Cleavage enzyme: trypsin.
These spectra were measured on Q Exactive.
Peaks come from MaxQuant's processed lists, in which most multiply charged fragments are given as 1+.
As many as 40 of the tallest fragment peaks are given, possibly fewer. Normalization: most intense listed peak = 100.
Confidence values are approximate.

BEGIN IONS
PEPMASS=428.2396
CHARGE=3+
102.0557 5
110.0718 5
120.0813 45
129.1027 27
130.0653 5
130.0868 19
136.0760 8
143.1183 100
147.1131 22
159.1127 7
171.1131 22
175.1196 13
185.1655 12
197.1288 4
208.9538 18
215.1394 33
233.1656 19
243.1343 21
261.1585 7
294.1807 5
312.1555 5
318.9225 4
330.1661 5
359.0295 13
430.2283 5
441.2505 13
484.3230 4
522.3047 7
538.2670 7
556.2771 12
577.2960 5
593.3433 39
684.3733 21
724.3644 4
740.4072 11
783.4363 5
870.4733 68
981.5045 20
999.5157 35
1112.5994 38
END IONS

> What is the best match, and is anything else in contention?
AVLESVKDFFK
Conf.: 99%

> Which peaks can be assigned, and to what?
102.0557 [E immonium], 120.0813 [F immonium], 129.1027 [y_1-H2O], 130.0868 [y_1-NH3], 143.1183 [a_2], 147.1131 [y_1], 171.1131 [b_2], 215.1394 [internal-LE-CO], 243.1343 [internal-LE], 294.1807 [y_2], 312.1555 [internal-LES-H2O], 330.1661 [internal-LES], 430.2283 [internal-SVKD], 441.2505 [y_3], 538.2670 [y_4-H2O], 556.2771 [y_4], 684.3733 [y_5], 783.4363 [y_6], 870.4733 [y_7], 981.5045 [y_8-H2O], 999.5157 [y_8], 1112.5994 [y_9]

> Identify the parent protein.
Anaphase-promoting complex subunit 4-like WD40 domain-containing protein (Tb05.27M3.360, Q57Z67), residues 128 to 138.